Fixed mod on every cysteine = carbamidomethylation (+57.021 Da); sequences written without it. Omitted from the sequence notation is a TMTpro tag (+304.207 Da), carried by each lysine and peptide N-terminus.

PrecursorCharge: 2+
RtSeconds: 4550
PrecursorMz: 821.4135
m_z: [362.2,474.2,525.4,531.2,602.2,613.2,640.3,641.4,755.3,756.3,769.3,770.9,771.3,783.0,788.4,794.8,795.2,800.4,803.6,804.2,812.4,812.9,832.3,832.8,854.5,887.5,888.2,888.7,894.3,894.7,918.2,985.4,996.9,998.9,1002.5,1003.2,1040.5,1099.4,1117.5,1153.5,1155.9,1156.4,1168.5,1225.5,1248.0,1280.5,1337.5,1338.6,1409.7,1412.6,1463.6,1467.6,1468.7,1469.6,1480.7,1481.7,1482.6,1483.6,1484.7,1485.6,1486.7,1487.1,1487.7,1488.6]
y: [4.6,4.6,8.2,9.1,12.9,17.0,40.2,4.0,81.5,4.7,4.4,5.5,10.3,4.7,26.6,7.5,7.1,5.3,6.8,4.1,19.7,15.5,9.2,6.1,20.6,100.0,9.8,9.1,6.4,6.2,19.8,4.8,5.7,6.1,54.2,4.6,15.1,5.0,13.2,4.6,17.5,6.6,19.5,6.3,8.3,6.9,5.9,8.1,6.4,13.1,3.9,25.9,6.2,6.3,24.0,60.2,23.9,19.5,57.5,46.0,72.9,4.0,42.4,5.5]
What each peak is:
ion	m/z
y4	474.2
y5	602.2
y6	788.4
y7	887.5
y8	1002.5
y9	1117.5
y10	1280.5
b1	362.2
b2	525.4
b3	640.3
b4	755.3
b5	854.5
b6	1040.5
b7	1168.5
b8	1225.5
b9	1338.6
b10	1467.6
y6-NH3	771.3
y8-NH3	985.4
y9-H2O	1099.4
p-H2O^2+	812.4
b3 M+1	641.4
b4 M+1	756.3
b10 M+1	1468.7
Proposed peptide: GYDDVWQGLER
Confidence in the match: almost certain
Calculated mass: 1640.8119 Da | Precursor error: +0.3 ppm | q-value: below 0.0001 | Protein match: Homogentisate 1,2-dioxygenase (hmgA, A0ABY3WRB6) | Protein's organism: Streptomyces formicae | Residues whose order the peaks leave open: none

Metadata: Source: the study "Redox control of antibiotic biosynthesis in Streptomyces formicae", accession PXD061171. Sample source (organism): Streptomyces formicae. The sample: material: whole-cell biomass; medium: SFM agar; time: 5 days growth. Proteolysis: trypsin. Spectra were recorded on Orbitrap Eclipse using CID fragmentation. Fragment masses are of low resolution, good to about 0.5 m/z.